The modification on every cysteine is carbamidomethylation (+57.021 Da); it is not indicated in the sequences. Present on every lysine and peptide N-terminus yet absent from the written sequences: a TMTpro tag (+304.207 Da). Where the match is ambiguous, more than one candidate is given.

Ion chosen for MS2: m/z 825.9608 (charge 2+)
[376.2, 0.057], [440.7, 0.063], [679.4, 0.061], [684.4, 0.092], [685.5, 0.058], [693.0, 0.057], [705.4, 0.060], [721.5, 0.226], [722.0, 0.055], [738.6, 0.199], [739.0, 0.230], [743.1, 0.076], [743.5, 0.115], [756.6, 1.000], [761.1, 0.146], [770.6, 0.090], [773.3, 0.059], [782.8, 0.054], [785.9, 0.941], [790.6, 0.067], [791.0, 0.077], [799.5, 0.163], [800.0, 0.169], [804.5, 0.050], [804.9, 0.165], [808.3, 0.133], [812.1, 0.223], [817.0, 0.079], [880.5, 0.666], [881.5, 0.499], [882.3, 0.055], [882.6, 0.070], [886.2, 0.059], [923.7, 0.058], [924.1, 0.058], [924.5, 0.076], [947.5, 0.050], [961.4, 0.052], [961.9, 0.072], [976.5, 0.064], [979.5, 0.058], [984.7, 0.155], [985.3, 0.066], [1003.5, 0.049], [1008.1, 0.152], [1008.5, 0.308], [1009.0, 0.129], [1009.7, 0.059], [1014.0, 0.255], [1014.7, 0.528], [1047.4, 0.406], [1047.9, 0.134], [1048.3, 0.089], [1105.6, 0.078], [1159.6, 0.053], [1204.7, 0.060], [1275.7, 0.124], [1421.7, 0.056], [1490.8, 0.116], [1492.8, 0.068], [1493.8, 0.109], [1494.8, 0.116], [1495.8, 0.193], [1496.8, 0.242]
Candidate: AASGGGGRGM[+15.9949]RVVR
Match confidence: 0.75
Could also be: other (prob. 0.25)
Measured neutral mass: 1649.907 Da
Peak assignments: 739.0 = b13++, 1275.7 = y13+, 817.0 = p-H2O++, 1105.6 = b10-NH3+, 1204.7 = y12+, 705.4 = b6+, 376.2 = b1+, 947.5 = a9+, 1003.5 = y9+

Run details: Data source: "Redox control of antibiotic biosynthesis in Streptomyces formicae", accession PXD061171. Taxon: Streptomyces formicae. Sample details: material: whole-cell biomass; medium: SFM agar; time: 5 days growth. The protease used was trypsin. Instrument: Orbitrap Eclipse; fragmentation: CID. The fragment scans are low resolution (about ±0.5 m/z).